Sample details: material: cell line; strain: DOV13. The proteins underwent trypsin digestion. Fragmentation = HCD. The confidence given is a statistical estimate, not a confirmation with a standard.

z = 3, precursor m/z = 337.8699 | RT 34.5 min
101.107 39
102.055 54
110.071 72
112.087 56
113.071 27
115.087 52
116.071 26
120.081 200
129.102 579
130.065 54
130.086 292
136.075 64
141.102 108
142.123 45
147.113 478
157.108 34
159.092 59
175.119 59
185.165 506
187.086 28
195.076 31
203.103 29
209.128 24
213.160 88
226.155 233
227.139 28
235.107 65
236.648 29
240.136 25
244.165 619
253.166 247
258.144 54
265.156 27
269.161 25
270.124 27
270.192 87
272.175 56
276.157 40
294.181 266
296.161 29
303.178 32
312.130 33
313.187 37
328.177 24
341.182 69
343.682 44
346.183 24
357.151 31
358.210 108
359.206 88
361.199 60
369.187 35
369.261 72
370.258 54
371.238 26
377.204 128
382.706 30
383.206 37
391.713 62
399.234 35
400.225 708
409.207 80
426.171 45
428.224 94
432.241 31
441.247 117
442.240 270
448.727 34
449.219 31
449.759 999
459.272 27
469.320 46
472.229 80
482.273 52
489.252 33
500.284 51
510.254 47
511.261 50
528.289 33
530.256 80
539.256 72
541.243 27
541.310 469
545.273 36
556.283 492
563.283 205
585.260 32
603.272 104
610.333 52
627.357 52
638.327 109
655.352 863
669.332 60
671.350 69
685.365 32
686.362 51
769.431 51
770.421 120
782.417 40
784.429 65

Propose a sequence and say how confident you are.
IVLRGDNPK, confident, 99%

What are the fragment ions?
mz,ion
147.11,y1
244.17,y2
358.21,y3
530.26,y5
686.36,y6
343.68,y6++
400.23,y7++
449.76,y8++
213.16,b2
129.10,y1-H2O
130.09,y1-NH3
226.16,y2-H2O
227.14,y2-NH3
341.18,y3-NH3
669.33,y6-NH3
782.42,y7-NH3
391.71,y7-NH3++
441.25,y8-NH3++
185.17,a2
369.26,int VLR
442.24,int LRGD
101.11,imm. K
112.09,imm. R-NH3